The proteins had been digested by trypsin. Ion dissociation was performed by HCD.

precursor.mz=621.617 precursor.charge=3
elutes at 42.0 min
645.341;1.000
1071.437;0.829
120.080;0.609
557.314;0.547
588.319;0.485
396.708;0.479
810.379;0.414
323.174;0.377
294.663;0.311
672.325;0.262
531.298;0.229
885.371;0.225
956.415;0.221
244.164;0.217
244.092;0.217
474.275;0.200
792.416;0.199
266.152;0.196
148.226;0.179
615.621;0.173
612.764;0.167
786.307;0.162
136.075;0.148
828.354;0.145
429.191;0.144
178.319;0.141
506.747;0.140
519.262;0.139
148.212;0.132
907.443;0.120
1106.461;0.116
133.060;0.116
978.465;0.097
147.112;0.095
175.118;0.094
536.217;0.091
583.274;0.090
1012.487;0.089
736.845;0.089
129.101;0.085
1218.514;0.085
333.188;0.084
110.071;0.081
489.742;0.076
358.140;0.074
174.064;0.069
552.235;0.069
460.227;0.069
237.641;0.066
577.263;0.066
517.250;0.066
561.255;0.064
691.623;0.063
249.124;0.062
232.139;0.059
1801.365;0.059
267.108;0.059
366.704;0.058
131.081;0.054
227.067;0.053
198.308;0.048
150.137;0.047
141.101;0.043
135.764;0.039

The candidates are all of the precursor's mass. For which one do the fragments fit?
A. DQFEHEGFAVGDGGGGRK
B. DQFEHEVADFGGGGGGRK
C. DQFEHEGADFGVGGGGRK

Candidate B.

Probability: 99%
Ion assignments:
imm(H): 110.071
imm(F): 120.080
y1-H2O+: 129.101
y1+: 147.112
b2-NH3+: 227.067
y5++: 237.641
b2+: 244.092
y6++: 266.152
int. EH: 267.108
y7++: 294.663
y8++: 323.174
y9++: 396.708
y5+: 474.275
y11++: 489.742
y6+: 531.298
b9++: 536.217
y17+++: 583.274
y7+: 588.319
p-H2O+++: 615.621
y8+: 645.341
y14++: 672.325
y15++: 736.845
b6+: 786.307
y9+: 792.416
y16++: 810.379
b7+: 885.371
y10+: 907.443
b8+: 956.415
y11+: 978.465
b9+: 1071.437
b10+: 1218.514